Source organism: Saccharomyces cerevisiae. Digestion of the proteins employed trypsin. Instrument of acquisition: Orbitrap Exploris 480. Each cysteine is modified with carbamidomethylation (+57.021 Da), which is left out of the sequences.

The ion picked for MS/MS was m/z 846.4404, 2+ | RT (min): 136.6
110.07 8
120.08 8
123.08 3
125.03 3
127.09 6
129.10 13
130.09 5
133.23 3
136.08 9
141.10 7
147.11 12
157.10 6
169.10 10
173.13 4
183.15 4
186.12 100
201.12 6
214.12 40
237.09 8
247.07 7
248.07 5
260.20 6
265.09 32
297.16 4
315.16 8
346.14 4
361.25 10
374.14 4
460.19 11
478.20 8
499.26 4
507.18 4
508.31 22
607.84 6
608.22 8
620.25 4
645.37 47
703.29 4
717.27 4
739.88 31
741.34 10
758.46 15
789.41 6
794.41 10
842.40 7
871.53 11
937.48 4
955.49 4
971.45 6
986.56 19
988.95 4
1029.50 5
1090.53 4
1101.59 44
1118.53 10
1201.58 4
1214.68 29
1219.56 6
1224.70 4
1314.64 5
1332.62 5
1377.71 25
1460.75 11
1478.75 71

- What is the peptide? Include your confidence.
  NVTM(+31.99)IDDLIHFTLK
Confidence: 0.90

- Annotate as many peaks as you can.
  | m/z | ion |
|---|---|
| 186.12 | a2 |
| 1478.75 | y12 |
| 645.37 | y5 |
| 1101.59 | y9 |
| 214.12 | b2 |
| 265.09 | internal TM(+31.99) |
| 739.88 | y12²⁺ |
| 1214.68 | y10 |
| 1377.71 | y11 |
| 508.31 | y4 |
| 986.56 | y8 |
| 758.46 | y6 |
| 129.10 | y1-H2O |
| 147.11 | y1 |
| 871.53 | y7 |
| 460.19 | b4-H2O |
| 1460.75 | y12-H2O |
| 361.25 | y3 |
| 237.09 | internal TM(+31.99)-CO |
| 110.07 | immonium H |
| 478.20 | b4 |
| 315.16 | b3 |
| 120.08 | immonium F |
| 247.07 | internal TM(+31.99)-H2O |
| 260.20 | y2 |
| 607.84 | y10²⁺ |
| 789.41 | y13²⁺ |
| 201.12 | internal VT |
| 130.09 | y1-NH3 |
| 1029.50 | b9-H2O |
| 297.16 | b3-H2O |
| 173.13 | internal VT-CO |
| 499.26 | internal IHFT |
| 507.18 | internal M(+31.99)IDD |